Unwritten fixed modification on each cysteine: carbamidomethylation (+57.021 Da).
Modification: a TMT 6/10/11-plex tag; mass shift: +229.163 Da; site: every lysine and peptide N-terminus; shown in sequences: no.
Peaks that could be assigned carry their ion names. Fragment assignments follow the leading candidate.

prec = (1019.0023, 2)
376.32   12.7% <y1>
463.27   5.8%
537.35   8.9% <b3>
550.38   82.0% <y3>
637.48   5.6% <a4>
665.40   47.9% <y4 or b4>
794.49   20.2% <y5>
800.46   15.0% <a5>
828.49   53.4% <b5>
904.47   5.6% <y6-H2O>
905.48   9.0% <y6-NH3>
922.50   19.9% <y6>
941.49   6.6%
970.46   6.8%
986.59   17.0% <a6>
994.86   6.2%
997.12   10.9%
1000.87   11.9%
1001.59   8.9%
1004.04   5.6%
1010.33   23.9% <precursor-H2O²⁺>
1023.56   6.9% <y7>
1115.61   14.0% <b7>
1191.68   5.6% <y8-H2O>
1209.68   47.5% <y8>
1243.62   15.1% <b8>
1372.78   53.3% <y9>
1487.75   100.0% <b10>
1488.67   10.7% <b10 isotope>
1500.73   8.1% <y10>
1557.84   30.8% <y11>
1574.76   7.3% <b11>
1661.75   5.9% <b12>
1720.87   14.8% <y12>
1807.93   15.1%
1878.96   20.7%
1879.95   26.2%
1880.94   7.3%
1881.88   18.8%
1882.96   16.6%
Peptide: SYGQYWTQEDSSK (prob. 99%)
Formula: C85[13C]8H135N19[15N]2O30; Precursor error: +0.4 ppm; Matched intensity: 79%; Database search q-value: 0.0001; Protein match: Centrosome-associated protein ALMS1 (ALMS1, Q8TCU4)

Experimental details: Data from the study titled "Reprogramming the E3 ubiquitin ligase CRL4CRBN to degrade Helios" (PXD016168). Sample origin: Homo sapiens. The sample: run type: fraction series; strain: Jurkat; material: cells; health: T-cell acute lymphoblastic leukemia cell line; time: 4 hours; tmt channels: vehicle (DMSO) x3, ALV1 1 µM, ALV2 1 µM; fraction: 14. Proteolytic enzyme: trypsin. Fragmentation was carried out by CID, with Orbitrap Fusion Lumos as the instrument. MS2 resolution: low (0.5 m/z tolerance).